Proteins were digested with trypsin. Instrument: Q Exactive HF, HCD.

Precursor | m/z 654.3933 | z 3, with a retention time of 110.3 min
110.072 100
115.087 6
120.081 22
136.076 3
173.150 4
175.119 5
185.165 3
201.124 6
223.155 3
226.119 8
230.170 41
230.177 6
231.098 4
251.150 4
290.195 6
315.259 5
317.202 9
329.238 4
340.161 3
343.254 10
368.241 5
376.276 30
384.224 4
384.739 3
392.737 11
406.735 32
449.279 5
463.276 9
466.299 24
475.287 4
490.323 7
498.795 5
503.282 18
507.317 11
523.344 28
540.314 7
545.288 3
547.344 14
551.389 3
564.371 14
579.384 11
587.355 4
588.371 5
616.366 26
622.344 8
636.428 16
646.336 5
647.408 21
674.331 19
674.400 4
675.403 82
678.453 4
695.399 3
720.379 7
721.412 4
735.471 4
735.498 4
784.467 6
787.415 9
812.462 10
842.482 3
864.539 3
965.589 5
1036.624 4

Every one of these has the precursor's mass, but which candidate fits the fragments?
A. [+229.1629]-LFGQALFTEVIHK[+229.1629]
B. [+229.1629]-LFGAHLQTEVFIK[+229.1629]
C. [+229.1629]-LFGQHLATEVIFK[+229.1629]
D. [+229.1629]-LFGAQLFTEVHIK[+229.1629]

C
b and y ion matches: 5 for A, 9 for B, 15 for C and 4 for D.

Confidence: very high
Marked peaks: {"376.276": "y1", "523.344": "y2", "636.428": "y3", "735.498": "y4", "864.539": "y5", "965.589": "y6", "1036.624": "y7", "343.254": "b1", "490.323": "b2", "547.344": "b3", "675.403": "b4", "812.462": "b5", "406.735": "b5 2+", "463.276": "b6 2+", "498.795": "b7 2+", "540.314": "b8-H2O 2+", "315.259": "a1", "647.408": "a4", "784.467": "a5", "223.155": "internal-HL-CO", "231.098": "internal-TE", "251.150": "internal-HL", "110.072": "H immonium", "120.081": "F immonium", "230.170": "tag ion"}